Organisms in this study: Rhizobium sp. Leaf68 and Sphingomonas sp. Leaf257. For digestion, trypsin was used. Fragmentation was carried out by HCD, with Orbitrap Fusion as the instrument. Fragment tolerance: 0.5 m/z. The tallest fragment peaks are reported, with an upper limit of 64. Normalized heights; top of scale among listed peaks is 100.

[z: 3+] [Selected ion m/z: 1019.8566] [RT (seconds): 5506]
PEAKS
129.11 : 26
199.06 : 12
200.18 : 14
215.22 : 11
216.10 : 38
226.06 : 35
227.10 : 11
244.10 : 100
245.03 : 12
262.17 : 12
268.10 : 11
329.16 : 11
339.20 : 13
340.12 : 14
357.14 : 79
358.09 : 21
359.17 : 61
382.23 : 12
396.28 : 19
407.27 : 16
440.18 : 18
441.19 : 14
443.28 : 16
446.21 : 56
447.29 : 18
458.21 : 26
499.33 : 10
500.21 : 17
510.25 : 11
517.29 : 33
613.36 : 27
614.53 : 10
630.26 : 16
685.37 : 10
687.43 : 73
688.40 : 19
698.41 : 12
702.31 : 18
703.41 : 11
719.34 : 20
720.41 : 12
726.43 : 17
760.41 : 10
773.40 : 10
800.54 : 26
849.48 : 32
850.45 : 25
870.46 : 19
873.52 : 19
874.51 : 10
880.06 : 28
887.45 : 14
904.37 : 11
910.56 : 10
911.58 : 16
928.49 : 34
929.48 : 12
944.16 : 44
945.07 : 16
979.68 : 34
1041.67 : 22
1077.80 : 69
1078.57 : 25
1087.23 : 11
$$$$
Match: NELTNFANPVAKPETFDQIQIGIASPDK
Posterior probability: 99%
Runners-up: none in contention
Modifications: none; Molecular formula: C136H213N35O45; Calculated mass: 3056.5455 Da; Mass error: +0.8 ppm; Intensity explained: 72%; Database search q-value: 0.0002; From protein: DNA-directed RNA polymerase subunit beta' (rpoC, A0A147I2Q2); Precursor neutral mass: 3056.548 Da; Residues whose order the peaks leave open: N1-E2, N5-F6, A7-N8, P9-V10, P13-Q18, D27-K28
Ions assigned: {"262.17": "y2", "359.17": "y3", "446.21": "y4", "517.29": "y5", "630.26": "y6", "687.43": "y7", "800.54": "y8", "928.49": "y9", "1041.67": "y10", "880.06": "y16^2", "944.16": "y17^2", "979.68": "y18^2", "1077.80": "y20^2", "244.10": "b2", "357.14": "b3", "458.21": "b4", "719.34": "b6", "904.37": "b8", "129.11": "y1-H2O", "500.21": "y5-NH3", "613.36": "y6-NH3", "226.06": "b2-H2O", "339.20": "b3-H2O", "340.12": "b3-NH3", "440.18": "b4-H2O", "702.31": "b6-NH3", "216.10": "a2", "329.16": "a3", "887.45": "b16^2 or b8-NH3", "358.09": "b3 M+1", "447.29": "y4 M+1", "614.53": "y6-NH3 M+1", "688.40": "y7 M+1", "703.41": "b6-NH3 M+1", "720.41": "b6 M+1", "929.48": "y9 M+1"}